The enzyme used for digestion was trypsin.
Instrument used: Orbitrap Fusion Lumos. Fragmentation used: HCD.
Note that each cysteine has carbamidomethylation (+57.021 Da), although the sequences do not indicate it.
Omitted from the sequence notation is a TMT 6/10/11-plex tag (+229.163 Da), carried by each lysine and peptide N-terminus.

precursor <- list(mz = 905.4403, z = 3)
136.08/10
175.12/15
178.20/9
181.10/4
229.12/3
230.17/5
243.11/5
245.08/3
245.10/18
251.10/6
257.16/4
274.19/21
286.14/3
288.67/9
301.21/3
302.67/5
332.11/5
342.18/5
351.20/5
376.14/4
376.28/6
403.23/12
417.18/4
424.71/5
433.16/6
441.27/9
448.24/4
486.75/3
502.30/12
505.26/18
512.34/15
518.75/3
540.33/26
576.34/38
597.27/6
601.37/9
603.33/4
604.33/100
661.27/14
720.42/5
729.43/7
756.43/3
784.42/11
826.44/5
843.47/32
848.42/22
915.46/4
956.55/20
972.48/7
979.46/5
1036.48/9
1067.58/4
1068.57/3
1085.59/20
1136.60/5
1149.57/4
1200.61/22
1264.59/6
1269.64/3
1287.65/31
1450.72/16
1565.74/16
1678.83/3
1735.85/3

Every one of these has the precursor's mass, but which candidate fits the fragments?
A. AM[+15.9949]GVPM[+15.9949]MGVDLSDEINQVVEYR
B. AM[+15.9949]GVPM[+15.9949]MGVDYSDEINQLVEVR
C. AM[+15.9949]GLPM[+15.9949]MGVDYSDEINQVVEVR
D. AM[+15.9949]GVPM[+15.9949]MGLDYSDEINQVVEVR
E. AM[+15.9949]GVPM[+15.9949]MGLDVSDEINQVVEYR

Result: D, AM[+15.9949]GVPM[+15.9949]MGLDYSDEINQVVEVR. Matched fragment ions of the b and y series: 13 for A, 13 for B, 18 for C, 24 for D and 14 for E.

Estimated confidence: high
Annotated peaks:
- immonium Y, 136.08
- y1, 175.12
- internal LD, 229.12
- cleaved tag, 230.17
- internal NQ, 243.11
- internal DE, 245.08
- internal PM[+15.9949], 245.10
- internal YS, 251.10
- y2-NH3, 257.16
- y2, 274.19
- internal GLD, 286.14
- b1, 301.21
- internal SDE, 332.11
- internal NQV, 342.18
- internal PM[+15.9949]M, 376.14
- y3, 403.23
- internal MGLD, 417.18
- internal PM[+15.9949]MG, 433.16
- b3-CH4SO, 441.27
- b2, 448.24
- y4, 502.30
- b3, 505.26
- b4-CH4SO, 540.33
- a4, 576.34
- y5, 601.37
- b4, 604.33
- internal PM[+15.9949]MGLD, 661.27
- y6, 729.43
- b6-CH4SO, 784.42
- y7-NH3, 826.44
- y7, 843.47
- b6, 848.42
- b7-CH4SO, 915.46
- y8, 956.55
- b8-CH4SO, 972.48
- b7, 979.46
- b8, 1036.48
- y9-H2O, 1067.58
- y9-NH3, 1068.57
- y9, 1085.59
- b9, 1149.57
- y10, 1200.61
- b10, 1264.59
- y11-H2O, 1269.64
- y11, 1287.65
- y12, 1450.72
- y13, 1565.74
- y14, 1678.83
- y15, 1735.85